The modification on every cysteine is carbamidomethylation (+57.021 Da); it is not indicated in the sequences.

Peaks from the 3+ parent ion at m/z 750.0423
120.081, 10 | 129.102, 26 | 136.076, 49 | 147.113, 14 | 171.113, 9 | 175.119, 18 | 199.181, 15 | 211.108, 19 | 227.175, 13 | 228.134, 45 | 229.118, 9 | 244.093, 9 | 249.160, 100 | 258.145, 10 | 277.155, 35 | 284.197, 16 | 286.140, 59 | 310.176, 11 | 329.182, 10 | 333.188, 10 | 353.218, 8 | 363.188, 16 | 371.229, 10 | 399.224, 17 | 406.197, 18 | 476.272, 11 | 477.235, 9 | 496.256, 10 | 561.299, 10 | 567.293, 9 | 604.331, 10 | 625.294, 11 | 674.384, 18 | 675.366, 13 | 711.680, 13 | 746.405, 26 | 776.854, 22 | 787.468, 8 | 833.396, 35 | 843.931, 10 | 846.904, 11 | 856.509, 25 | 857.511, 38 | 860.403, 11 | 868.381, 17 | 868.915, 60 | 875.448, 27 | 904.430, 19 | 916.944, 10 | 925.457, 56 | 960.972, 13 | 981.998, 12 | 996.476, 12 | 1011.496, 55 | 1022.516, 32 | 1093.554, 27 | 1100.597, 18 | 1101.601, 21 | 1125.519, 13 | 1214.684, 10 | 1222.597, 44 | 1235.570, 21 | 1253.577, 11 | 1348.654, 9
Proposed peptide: GDLLLALNNAQEKNEYESAR
Est. probability: 99%
Mods: none
Chemical formula: C95H154N28O35
Calculated mass: 2247.1131 Da
Precursor error: -3.6 ppm
Matched intensity: 34%
From protein: RND family multidrug efflux pump (SMUL_1711, A0AA86ALN5)
Protein positions: 56-75
Organism: Sulfurospirillum multivorans
Observed mass: 2247.105 Da
Residues whose order the peaks leave open: G1-L3, N8-A10, N14-E15, Y16-E17, S18-A19
Matched peaks:
120.081, 10 = n/a | 129.102, 26 = n/a | 136.076, 49 = immonium Y | 147.113, 14 = n/a | 171.113, 9 = n/a | 175.119, 18 = y1 | 199.181, 15 = n/a | 211.108, 19 = n/a | 227.175, 13 = n/a | 228.134, 45 = n/a | 229.118, 9 = n/a | 244.093, 9 = n/a | 249.160, 100 = n/a | 258.145, 10 = a3 | 277.155, 35 = n/a | 284.197, 16 = n/a | 286.140, 59 = b3 | 310.176, 11 = n/a | 329.182, 10 = n/a | 333.188, 10 = y3 | 353.218, 8 = n/a | 363.188, 16 = n/a | 371.229, 10 = a4 | 399.224, 17 = b4 | 406.197, 18 = n/a | 476.272, 11 = n/a | 477.235, 9 = n/a | 496.256, 10 = n/a | 561.299, 10 = n/a | 567.293, 9 = n/a | 604.331, 10 = n/a | 625.294, 11 = y5 | 674.384, 18 = n/a | 675.366, 13 = n/a | 711.680, 13 = n/a | 746.405, 26 = n/a | 776.854, 22 = y13(2+) | 787.468, 8 = n/a | 833.396, 35 = y14(2+) | 843.931, 10 = n/a | 846.904, 11 = n/a | 856.509, 25 = n/a | 857.511, 38 = n/a | 860.403, 11 = y15-NH3(2+) | 868.381, 17 = y7 | 868.915, 60 = y15(2+) | 875.448, 27 = n/a | 904.430, 19 = n/a | 916.944, 10 = y16-NH3(2+) | 925.457, 56 = y16(2+) | 960.972, 13 = n/a | 981.998, 12 = y17(2+) | 996.476, 12 = y8 | 1011.496, 55 = n/a | 1022.516, 32 = n/a | 1093.554, 27 = n/a | 1100.597, 18 = n/a | 1101.601, 21 = n/a | 1125.519, 13 = y9 | 1214.684, 10 = n/a | 1222.597, 44 = n/a | 1235.570, 21 = y10-H2O | 1253.577, 11 = y10 | 1348.654, 9 = n/a

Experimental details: Organisms in this study: Sulfurospirillum multivorans and Sulfurospirillum cavolei NBRC 109482. Enzymatic digestion was performed using trypsin. How were the spectra acquired? On Orbitrap Fusion, using HCD.